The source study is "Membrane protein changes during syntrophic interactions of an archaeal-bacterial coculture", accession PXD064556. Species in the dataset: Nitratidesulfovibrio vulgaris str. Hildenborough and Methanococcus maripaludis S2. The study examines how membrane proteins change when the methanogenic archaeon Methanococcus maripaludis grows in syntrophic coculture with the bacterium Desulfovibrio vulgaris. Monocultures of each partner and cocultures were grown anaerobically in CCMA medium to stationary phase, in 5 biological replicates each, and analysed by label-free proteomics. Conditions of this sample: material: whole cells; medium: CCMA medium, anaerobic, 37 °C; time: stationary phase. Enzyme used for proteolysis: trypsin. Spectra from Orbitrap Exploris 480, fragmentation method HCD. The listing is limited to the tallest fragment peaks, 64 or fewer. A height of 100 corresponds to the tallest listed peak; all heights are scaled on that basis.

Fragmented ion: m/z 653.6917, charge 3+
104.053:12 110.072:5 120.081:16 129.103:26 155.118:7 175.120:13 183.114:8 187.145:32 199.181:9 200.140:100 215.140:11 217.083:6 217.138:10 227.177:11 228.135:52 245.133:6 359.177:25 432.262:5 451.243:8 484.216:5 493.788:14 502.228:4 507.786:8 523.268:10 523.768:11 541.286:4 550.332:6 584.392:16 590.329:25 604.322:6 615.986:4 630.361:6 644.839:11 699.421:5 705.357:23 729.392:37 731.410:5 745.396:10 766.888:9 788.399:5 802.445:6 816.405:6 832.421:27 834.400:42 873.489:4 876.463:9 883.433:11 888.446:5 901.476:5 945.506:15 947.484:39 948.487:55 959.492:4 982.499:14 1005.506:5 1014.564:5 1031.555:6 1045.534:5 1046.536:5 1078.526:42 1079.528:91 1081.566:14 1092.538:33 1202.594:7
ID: TGTRKEDLLLSDEVLNR
Match confidence: very likely, 90%
Close rivals: none
Modified residues: none
Share of listed intensity explained: 10%
Bond coverage: 7 of 16
Source protein: Transcription termination factor Rho (rho, Q72BR3)
Protein positions: 361-377
Measured neutral mass: 1958.053 Da
Peak identities:
- y7, 832.421
- y8, 945.506
- y1, 175.120
- y6, 745.396
- b9^2+, 507.786
- b8^2+, 451.243
- y5, 630.361
- b7, 788.399
- b8, 901.476
- b9, 1014.564
- a8, 873.489
Looks chimeric with: NIMLEDGTGSIR, 2+, precursor 653.33. Ions: b2 228.135, b3 359.177, y4 432.262, y6 590.329, y7 705.357, y8 834.400, y9 947.484, y10 1078.526